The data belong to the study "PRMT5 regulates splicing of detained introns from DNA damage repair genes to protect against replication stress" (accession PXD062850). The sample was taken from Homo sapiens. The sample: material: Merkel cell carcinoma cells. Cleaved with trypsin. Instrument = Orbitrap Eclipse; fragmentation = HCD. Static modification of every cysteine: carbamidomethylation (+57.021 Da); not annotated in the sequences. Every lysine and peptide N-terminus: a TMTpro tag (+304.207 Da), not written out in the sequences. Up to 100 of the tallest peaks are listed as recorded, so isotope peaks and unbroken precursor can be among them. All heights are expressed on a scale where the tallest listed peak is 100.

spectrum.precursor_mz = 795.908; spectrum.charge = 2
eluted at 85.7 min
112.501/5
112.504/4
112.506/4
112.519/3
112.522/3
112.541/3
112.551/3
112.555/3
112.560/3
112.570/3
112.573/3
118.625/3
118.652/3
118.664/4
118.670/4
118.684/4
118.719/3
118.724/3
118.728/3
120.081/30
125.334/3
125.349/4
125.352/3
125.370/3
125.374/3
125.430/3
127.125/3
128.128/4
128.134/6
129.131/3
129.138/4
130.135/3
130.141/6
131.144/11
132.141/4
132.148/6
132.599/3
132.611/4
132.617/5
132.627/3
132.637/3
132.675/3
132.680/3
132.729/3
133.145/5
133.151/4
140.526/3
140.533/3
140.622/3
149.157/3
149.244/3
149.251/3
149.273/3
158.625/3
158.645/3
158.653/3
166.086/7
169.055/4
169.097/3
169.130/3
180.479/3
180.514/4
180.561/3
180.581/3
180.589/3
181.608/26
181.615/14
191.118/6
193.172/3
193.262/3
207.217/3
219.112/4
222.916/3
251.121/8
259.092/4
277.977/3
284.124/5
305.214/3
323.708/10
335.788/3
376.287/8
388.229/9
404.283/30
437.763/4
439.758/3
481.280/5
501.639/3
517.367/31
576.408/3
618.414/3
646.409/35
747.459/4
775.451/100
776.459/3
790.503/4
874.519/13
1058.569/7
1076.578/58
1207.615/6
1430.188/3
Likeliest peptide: VIEEVSDMFAF
Match confidence: 0.99
Modifications: only the fixed ones; Chemical formula: C67[13C]7H112N12[15N]2O22S; Monoisotopic mass: 1589.7972 Da; Matched intensity: 59%; Backbone bonds with an ion: 8 of 10; Source protein: Prolyl endopeptidase (PREP, P48147); Location: 689-699; Organism: Homo sapiens; Measured neutral mass: 1589.801 Da; Peptide ends: one end was not made by the enzyme
Labelled peaks: imm(F) at 120.081, reporter ion at 127.125, reporter ion at 128.128, reporter ion at 128.134, reporter ion at 129.131, reporter ion at 129.138, reporter ion at 130.135, reporter ion at 130.141, reporter ion at 131.144, reporter ion at 132.141, reporter ion at 132.148, reporter ion at 133.145, reporter ion at 133.151, y1 at 166.086, y2-H2O at 219.112, int. EE at 259.092, cleaved tag at 305.214, a1 at 376.287, b1 at 404.283, b2 at 517.367, a3 at 618.414, b3 at 646.409, a4 at 747.459, b4 at 775.451, b4+i at 776.459, b5 at 874.519, b7-H2O at 1058.569, b7 at 1076.578, b8 at 1207.615